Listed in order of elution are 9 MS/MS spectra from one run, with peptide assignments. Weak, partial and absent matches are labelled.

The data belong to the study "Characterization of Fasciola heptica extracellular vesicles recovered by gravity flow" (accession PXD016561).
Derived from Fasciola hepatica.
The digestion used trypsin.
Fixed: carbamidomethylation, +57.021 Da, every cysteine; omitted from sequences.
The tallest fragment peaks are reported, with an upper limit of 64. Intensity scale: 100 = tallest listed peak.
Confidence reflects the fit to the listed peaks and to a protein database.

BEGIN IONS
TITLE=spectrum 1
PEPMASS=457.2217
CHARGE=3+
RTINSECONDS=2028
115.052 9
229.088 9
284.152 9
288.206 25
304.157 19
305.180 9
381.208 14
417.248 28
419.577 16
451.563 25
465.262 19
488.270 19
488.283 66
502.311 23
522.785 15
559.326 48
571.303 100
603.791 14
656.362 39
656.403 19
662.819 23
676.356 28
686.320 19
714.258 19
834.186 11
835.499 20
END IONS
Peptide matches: unassigned
Observed mass: 1368.643 Da

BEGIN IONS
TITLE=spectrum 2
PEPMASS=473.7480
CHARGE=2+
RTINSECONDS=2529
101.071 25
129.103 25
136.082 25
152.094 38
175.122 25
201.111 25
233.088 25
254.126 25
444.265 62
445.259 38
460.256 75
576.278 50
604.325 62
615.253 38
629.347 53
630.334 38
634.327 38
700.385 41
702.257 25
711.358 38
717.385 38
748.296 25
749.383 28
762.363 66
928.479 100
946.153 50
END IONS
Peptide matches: unknown
Observed mass: 945.481 Da

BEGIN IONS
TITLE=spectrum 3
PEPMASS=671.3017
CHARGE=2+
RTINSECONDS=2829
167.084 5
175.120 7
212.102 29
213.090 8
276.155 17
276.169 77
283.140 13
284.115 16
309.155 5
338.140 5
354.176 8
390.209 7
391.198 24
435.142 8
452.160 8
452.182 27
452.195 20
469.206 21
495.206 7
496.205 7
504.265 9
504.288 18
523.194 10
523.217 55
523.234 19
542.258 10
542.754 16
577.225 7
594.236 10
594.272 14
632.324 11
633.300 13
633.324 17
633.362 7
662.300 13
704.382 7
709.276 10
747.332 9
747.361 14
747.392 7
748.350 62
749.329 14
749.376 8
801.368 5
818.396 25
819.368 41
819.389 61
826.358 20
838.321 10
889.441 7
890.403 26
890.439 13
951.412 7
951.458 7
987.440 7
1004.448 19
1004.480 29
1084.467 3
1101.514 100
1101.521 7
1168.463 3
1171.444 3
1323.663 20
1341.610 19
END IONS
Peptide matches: unknown
Observed mass: 1340.589 Da

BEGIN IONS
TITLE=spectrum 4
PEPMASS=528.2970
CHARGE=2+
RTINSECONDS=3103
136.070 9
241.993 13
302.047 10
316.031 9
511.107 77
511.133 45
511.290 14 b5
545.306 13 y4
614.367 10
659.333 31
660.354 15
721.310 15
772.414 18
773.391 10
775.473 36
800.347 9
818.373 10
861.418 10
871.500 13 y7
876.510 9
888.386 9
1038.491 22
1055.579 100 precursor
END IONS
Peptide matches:
- SPVLNELQR: possible, 45%
- anything else: possible, 55%
Observed mass: 1054.579 Da

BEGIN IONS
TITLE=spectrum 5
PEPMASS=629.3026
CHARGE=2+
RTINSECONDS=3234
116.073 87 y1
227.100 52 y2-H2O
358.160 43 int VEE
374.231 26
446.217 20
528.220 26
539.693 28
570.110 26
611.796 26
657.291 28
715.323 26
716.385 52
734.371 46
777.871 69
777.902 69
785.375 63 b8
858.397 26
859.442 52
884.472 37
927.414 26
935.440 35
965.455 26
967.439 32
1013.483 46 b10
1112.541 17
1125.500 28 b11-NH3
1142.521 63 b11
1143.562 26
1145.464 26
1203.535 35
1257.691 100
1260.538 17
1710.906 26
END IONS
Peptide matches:
- TNAPSNSLVEEP: possible, 60%
- anything else: possible, 40%
Observed mass: 1256.591 Da

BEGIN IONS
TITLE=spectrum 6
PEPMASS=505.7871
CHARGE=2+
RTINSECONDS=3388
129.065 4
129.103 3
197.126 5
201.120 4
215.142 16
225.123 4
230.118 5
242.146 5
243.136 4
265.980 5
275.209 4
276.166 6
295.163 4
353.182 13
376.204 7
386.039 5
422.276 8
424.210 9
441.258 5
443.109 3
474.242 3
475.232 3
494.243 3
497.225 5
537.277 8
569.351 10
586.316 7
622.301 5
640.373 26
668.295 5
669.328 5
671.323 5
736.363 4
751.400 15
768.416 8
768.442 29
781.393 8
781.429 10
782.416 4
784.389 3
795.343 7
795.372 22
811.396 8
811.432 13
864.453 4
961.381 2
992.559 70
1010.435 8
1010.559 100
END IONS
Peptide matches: unidentified
Observed mass: 1009.560 Da

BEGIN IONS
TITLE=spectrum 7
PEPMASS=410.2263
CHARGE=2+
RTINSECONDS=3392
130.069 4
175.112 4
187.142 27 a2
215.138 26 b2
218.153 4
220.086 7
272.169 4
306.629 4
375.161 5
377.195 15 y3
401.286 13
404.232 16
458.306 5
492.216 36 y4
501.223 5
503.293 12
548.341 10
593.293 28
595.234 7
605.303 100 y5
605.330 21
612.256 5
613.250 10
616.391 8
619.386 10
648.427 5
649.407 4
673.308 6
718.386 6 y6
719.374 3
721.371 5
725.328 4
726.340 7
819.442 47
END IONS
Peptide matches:
- TLIDAMR: likely, 65%
- anything else: unlikely, 35%
Observed mass: 818.438 Da

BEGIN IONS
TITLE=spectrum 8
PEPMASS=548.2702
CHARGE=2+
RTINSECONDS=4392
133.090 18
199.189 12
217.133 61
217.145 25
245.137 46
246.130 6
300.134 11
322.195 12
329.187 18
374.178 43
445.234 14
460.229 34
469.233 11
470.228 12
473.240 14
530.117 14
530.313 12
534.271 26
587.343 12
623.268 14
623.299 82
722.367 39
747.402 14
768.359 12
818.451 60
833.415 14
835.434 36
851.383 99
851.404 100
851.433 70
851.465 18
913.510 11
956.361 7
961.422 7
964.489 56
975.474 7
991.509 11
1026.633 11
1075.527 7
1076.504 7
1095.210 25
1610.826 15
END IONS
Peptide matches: no reliable match
Observed mass: 1094.526 Da

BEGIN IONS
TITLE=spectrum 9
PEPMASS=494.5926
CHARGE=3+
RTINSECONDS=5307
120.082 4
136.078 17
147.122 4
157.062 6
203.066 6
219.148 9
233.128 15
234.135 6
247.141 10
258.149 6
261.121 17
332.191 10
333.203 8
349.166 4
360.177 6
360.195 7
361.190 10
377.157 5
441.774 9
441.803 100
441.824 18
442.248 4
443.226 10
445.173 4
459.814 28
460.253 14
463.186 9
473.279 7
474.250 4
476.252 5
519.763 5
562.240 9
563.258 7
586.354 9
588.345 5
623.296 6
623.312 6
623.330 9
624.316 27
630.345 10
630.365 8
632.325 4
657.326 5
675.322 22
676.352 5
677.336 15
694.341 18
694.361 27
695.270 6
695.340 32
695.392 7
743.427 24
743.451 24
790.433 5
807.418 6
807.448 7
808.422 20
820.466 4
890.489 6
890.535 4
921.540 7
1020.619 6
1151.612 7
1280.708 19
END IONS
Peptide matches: no reliable match
Observed mass: 1480.756 Da